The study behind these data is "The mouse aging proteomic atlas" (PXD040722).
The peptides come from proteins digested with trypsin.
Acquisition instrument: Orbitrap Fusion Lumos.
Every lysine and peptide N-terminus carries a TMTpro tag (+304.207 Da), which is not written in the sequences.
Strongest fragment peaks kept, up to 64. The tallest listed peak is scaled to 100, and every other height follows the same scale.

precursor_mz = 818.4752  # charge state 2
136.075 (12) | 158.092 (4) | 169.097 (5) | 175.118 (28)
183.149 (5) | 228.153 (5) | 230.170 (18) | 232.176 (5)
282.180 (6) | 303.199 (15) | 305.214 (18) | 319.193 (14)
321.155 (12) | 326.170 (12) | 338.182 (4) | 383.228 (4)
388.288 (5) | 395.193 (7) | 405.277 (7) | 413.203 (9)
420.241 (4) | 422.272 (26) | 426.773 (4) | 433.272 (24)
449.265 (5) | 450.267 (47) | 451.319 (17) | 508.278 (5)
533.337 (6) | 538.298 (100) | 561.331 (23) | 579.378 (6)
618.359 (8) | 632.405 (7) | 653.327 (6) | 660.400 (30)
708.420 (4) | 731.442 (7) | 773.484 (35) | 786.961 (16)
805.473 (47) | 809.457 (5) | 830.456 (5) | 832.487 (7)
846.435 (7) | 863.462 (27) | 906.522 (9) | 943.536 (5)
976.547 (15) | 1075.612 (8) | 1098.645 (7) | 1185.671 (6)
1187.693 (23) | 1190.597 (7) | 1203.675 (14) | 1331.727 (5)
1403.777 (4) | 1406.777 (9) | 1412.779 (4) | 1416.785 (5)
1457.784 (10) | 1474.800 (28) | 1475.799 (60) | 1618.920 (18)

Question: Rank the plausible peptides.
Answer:
1. QQVLPLDSIYR	0.99

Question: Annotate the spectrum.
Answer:
- y1, 175.118
- y2, 338.182
- y4, 538.298
- y5, 653.327
- y7, 863.462
- y8, 976.547
- y9, 1075.612
- y10, 1203.675
- b1, 433.272
- b2, 561.331
- b3, 660.400
- b4, 773.484
- b7, 1098.645
- b8, 1185.671
- y1-NH3, 158.092
- y2-NH3, 321.155
- y7-NH3, 846.435
- a1, 405.277
- a2, 533.337
- a3, 632.405
- internal PLD, 326.170
- internal PLDS, 413.203
- Imm-Y, 136.075
- cleaved tag, 305.214

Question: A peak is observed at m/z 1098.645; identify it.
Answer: Peak at m/z 1098.645, assigned b7: the first 7 residues (QQVLPLD), charge 1+.

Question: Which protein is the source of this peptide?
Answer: Structural maintenance of chromosomes flexible hinge domain-containing protein 1 (Smchd1, Q6P5D8), residues 1772 to 1782.

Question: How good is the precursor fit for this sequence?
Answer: Against the calculated m/z of 818.4731, the error is +2.6 ppm.

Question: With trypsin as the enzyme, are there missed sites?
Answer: Zero.